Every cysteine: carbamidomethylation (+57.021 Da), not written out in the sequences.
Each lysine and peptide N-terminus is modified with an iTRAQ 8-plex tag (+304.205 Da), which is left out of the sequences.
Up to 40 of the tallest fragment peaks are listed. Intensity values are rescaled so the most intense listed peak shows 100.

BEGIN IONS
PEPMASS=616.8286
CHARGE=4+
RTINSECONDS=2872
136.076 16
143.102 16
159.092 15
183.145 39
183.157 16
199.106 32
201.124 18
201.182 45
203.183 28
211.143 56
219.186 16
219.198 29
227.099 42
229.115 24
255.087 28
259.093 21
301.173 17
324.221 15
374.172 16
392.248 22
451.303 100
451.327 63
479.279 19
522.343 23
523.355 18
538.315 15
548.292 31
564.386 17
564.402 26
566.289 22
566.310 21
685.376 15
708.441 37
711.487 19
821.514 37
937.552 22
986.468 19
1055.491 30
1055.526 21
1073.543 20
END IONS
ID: SSSFTDGSLVEIPEFLK
Match confidence: fairly high, 90%
Molecular formula: C98[13C]14H178N24[15N]2O35 | Calculated monoisotopic mass: 2463.3358 Da | Precursor error: -20.5 ppm | Explained intensity: 26% | Cleavages seen: 7 of 16 | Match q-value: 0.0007
Interpreted peaks:
mz,ion
374.172,PEF internal
392.248,b1
451.327,y1
479.279,b2
538.315,a3
548.292,b3-H2O
564.402,y2
566.310,b3
937.552,y5
986.468,b7
1055.491,b8-H2O

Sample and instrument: Origin (species): Arachis hypogaea. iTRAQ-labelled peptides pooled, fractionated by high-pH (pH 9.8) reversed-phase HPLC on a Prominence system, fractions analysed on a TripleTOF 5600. The sample: run type: fraction series; material: shell; extract: high-pH reversed-phase peptide fraction; itraq channels: mixed treatment conditions. Proteins were proteolysed with trypsin. Spectra were acquired on TripleTOF 5600.